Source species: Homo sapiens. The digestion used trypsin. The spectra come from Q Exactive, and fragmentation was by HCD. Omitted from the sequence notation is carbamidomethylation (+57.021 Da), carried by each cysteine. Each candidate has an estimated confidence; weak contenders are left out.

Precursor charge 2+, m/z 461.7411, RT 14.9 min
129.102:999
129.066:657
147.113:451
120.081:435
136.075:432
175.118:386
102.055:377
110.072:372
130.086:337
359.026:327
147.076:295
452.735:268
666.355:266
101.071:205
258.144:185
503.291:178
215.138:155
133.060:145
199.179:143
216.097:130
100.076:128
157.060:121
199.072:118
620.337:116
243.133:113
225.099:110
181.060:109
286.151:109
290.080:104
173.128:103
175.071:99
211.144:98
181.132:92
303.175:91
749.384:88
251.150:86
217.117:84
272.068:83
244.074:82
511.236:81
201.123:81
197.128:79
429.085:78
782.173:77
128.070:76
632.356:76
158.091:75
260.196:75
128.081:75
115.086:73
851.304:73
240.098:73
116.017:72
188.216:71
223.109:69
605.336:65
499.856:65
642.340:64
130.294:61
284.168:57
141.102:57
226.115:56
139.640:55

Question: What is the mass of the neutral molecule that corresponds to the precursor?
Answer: Mass (neutral) 921.468 Da, computed as (m/z − 1.00728) × 2.

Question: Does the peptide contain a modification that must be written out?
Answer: Negative.

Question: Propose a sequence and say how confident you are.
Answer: QQYSIQR
Probability: 0.95
Other possibilities: none

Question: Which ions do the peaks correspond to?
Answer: {"immonium Y": 136.075, "y1": 175.118, "parent-18^2": 452.735, "y5": 666.355, "a1": 101.071, "y4": 503.291, "y2-17": 286.151, "y2": 303.175, "y1-17": 158.091, "b2-17": 240.098}

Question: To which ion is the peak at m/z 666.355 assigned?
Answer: The peak at m/z 666.355 comes from y5, that is, the last 5 residues (YSIQR), charge 1+.